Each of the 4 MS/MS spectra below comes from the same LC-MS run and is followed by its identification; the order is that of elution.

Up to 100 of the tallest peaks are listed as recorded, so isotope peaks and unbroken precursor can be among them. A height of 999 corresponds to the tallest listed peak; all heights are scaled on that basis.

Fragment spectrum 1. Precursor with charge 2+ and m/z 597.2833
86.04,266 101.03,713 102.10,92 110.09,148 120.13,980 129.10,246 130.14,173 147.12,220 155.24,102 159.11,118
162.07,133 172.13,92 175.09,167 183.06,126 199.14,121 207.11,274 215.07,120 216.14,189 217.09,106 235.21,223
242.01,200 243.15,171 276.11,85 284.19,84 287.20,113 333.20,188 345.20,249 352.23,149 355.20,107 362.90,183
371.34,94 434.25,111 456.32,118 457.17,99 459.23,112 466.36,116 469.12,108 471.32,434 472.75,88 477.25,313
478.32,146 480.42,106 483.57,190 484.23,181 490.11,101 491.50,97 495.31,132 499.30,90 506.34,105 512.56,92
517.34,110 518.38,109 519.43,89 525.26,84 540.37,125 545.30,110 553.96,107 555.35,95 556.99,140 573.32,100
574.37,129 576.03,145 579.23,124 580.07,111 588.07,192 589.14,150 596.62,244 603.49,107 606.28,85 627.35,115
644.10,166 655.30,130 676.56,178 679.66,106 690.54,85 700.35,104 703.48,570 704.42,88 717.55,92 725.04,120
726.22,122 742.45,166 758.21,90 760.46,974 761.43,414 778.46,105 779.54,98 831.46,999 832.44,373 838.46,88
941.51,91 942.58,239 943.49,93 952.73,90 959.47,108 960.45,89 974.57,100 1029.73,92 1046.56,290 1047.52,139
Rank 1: FSQAGPEGSWK
Conf.: very high
Monoisotopic mass: 1192.5513 Da | Error: +0.6 ppm | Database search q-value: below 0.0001 | Source protein: Uncharacterized protein (TGME49_256840, S8F3I2) | Protein's organism: Toxoplasma gondii | Observed mass: 1192.552 Da | Order not shown by the fragments: G8-S9
Fragment matches: y8 at 831.46 | y7 at 760.46 | y6 at 703.48 | y9-18^2+ at 471.32 | y7 iso1 at 761.43 | y8 iso1 at 832.44 | y4 at 477.25 | y10 at 1046.56 | a2 at 207.11 | b3-18 at 345.20 | y1-18 at 129.10 | b2 at 235.21 | y1 at 147.12 | y2 at 333.20 | immonium W at 159.11 | b4 at 434.25 | y9 at 959.47 | y9^2+ at 480.42 | b7-17 at 700.35 | y6 iso1 at 704.42 | y5 at 606.28

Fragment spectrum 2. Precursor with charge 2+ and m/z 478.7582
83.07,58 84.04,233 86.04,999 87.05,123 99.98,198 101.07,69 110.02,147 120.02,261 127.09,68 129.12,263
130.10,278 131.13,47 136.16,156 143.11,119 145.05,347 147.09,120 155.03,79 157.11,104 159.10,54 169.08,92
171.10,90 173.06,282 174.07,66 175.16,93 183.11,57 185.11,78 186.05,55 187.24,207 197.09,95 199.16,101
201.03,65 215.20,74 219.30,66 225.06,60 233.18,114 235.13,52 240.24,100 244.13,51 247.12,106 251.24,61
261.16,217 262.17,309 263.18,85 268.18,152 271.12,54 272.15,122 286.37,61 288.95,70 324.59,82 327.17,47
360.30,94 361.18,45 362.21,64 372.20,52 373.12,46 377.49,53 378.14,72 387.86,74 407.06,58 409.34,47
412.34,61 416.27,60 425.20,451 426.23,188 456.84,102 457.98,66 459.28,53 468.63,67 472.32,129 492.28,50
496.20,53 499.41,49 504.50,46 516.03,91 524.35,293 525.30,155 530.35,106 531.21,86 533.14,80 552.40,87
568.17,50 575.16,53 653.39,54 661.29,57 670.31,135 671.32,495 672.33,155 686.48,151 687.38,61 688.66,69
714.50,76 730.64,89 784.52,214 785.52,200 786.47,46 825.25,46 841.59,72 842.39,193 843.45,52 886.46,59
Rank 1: ATLFVYDK
Conf.: very high
Monoisotopic mass: 955.5015 Da | Error: +0.4 ppm | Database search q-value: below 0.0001 | Source protein: GAF domain-containing protein (TGME49_270800, S8GIX1) | Protein's organism: Toxoplasma gondii | Observed mass: 955.502 Da | Order not shown by the fragments: A1-T2
Fragment matches: immonium L/I at 86.04 | y5 at 671.32 | y3 at 425.20 | a2 at 145.05 | y2 at 262.17 | y4 at 524.35 | b2 at 173.06 | y1-17 at 130.10 | y1-18 at 129.12 | immonium F at 120.02 | y6 at 784.52 | immonium Y at 136.16 | y5 iso1 at 672.33 | b3-18 at 268.18 | y1 at 147.09 | b2-18 at 155.03 | y5-18 at 653.39 | y2-18 at 244.13

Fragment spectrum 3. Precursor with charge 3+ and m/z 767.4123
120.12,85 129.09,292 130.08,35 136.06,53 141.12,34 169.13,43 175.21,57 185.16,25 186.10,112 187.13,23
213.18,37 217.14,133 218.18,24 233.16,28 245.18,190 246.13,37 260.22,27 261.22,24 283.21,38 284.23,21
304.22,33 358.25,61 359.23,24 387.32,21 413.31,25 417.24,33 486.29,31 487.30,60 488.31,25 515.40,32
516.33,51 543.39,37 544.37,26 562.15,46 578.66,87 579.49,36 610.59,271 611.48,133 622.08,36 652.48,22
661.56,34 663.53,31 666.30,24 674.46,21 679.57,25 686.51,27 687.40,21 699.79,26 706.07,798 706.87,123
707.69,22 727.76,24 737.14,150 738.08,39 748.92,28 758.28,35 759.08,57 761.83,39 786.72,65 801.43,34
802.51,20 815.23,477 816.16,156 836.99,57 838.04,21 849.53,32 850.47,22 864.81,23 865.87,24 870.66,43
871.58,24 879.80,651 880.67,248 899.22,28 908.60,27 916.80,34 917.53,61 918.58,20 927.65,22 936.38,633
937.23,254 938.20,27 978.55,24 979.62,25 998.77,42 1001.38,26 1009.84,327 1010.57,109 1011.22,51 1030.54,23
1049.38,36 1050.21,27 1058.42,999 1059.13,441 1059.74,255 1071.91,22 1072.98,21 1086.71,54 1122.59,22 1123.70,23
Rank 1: GKPFIEGVTERPGTSVEELVR
Conf.: very high
Monoisotopic mass: 2299.2172 Da | Error: -0.9 ppm | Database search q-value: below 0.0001 | Source protein: Kinesin motor domain-containing protein (TGME49_267370, S8EYX5) | Protein's organism: Toxoplasma gondii | Observed mass: 2299.215 Da | Order not shown by the fragments: G1-K2, G7-V8, T9-R11, P12-E17, L19-V20
Fragment matches: y19^2+ or b10 at 1058.42 | y19^3+ at 706.07 | y16^2+ at 879.80 | y17^2+ at 936.38 | y15^2+ at 815.23 | y18^2+ at 1009.84 | y13^2+ at 737.14 | b2 at 186.10 | immonium F at 120.12 | y1 at 175.21 | y10 at 1086.71 | y4 at 516.33 | b3 at 283.21 | b5 at 543.39 | y3 at 387.32

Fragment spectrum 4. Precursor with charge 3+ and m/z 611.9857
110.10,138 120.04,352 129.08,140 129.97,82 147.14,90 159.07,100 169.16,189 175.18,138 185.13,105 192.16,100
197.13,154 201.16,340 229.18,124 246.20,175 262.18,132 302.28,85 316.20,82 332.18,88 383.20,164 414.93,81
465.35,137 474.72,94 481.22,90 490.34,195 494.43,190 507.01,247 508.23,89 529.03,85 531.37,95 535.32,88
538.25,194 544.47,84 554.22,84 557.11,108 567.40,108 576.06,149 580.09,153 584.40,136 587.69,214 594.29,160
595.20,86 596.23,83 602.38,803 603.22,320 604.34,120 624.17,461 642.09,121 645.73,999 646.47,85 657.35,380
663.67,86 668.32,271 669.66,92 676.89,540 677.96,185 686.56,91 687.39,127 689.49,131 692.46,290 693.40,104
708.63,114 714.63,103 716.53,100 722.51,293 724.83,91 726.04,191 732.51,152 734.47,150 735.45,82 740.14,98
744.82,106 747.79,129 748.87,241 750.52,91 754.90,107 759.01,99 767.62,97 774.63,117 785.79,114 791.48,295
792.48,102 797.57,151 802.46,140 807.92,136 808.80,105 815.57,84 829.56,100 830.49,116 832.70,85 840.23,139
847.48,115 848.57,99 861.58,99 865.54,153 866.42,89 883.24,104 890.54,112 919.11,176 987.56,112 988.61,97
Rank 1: SPFASPFLPVVGQDGSTK
Conf.: very high
Monoisotopic mass: 1832.9309 Da | Error: +2.4 ppm | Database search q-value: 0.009 | Source protein: Uncharacterized protein (TGME49_234250, S8ETW5) | Protein's organism: Toxoplasma gondii | Observed mass: 1832.935 Da | Order not shown by the fragments: S1-P2, A4-S5, G12-G15, S16-T17
Fragment matches: y12^2+ at 624.17 | immonium F at 120.04 | y8 at 791.48 | y7 at 692.46 | b5 at 490.34 | y10^2+ at 494.43 | b7 at 734.47 | b8 at 847.48 | y9 at 890.54 | y10 at 987.56 | b2 at 185.13 | y7 iso1 at 693.40 | y8 iso1 at 792.48 | y14^2+ or b7-18 at 716.53 | b8-18 at 829.56 | b15^2+ at 750.52 | y1 at 147.14 | b3 at 332.18 | b7 iso1 at 735.45

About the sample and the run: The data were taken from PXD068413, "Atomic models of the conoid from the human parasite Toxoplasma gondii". The sample was taken from Toxoplasma gondii. Digestion of the proteins employed trypsin. Instrument of acquisition: Orbitrap Eclipse. Fragment masses are of low resolution, good to about 0.5 m/z.